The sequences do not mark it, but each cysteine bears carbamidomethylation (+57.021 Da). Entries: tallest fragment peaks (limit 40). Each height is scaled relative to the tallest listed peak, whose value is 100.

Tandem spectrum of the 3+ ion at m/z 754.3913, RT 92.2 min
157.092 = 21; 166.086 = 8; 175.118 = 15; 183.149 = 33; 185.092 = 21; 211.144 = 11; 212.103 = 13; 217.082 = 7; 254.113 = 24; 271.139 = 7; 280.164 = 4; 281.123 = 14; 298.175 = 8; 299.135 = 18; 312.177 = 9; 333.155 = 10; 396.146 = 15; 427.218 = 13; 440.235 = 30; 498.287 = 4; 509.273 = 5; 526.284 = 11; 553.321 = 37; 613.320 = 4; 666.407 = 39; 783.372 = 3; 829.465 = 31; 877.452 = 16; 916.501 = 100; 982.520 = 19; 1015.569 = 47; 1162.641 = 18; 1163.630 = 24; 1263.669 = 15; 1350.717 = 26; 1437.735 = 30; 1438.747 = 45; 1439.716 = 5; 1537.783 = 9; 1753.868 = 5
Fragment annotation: 175.118 y1 +R; 312.177 y2 +H; 440.235 y3 +Q; 553.321 y4 +I; 666.407 y5 +L; 829.465 y6 +Y; 916.501 y7 +S; 1015.569 y8 +V; 1162.641 y9 +F; 1263.669 y10 +T; 1350.717 y11 +S; 1437.735 y12 +S; 212.103 b3 +GGP; 299.135 b4 +S; 509.273 b6 +PI; 281.123 b4-18; 271.139 a4; 183.149 internal PI-28; 185.092 internal PS; 211.144 internal PI; 217.082 internal SE; 280.164 internal SPI-18; 298.175 internal SPI; 427.218 internal PISE; 526.284 internal PISEV; 613.320 internal PISEVS; 1438.747 y12 13C
Proposed sequence: GGPSPISEVSSTFVSYLIQHR
Probability correct: 99%
Modifications: none
Theoretical neutral mass: 2260.1488 Da
Precursor error: +1.4 ppm
Backbone bonds with an ion: 15 of 20
Source protein: histone acetyltransferase (SMACR_05078, A0A8S8ZYW6)
Location: 163-183
Taxon: Sordaria macrospora
Measured neutral mass: 2260.152 Da
Order not shown by the fragments: G1-P3, P5-I6, S7-V9

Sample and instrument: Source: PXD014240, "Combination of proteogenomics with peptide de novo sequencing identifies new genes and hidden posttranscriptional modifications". The specimen is from Sordaria macrospora. Sample conditions: strain: R19027 (wild type); genotype: wild type; genome: PRJNA391581; material: mycelium; time: 7 days; medium: BMM liquid medium; method: trypsin digestion, pH 8. The sample was digested using trypsin.